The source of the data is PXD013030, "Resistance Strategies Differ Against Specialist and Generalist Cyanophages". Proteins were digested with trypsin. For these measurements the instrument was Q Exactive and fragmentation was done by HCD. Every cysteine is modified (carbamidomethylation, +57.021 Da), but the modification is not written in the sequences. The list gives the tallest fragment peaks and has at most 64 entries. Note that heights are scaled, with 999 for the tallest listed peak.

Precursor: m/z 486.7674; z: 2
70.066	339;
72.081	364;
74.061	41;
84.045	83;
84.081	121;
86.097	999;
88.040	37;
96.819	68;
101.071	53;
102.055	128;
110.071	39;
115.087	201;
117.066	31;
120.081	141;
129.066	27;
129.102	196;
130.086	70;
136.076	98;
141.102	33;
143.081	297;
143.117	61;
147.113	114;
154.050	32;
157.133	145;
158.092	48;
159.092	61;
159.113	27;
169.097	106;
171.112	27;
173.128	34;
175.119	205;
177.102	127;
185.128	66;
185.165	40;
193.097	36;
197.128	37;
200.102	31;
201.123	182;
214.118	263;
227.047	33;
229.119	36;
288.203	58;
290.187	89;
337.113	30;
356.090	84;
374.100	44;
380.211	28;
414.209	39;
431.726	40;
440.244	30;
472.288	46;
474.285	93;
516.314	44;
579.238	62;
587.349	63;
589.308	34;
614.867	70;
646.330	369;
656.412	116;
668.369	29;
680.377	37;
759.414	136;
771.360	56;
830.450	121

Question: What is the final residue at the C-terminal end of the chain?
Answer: R (arginine).

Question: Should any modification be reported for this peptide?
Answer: No, nothing to report.

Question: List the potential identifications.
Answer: {"AAALGDLWR": "98%"}

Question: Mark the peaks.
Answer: 86.10 (imm L/I), 88.04 (imm D), 115.09 (a2), 143.08 (b2), 143.12 (int(LG-CO)), 157.13 (int(AL-CO)), 158.09 (y1-NH3), 159.09 (imm W), 171.11 (int(LG)), 175.12 (y1), 185.13 (int(AL)), 201.12 (int(DL-CO)), 214.12 (b3), 229.12 (int(DL)), 380.21 (y6 2+), 474.29 (y3), 589.31 (y4), 646.33 (y5), 759.41 (y6), 830.45 (y7)

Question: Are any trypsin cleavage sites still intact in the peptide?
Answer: Missed sites: 0.

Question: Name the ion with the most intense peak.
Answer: The peak at m/z 86.097 belongs to imm L/I, i.e. the immonium ion of leucine or isoleucine.

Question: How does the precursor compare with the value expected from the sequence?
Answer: The theoretical value, m/z 486.7667, yields a relative error of +1.4 ppm.

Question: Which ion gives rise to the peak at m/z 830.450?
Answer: Identity of m/z 830.450: y7 - the last 7 residues (ALGDLWR), charge 1+.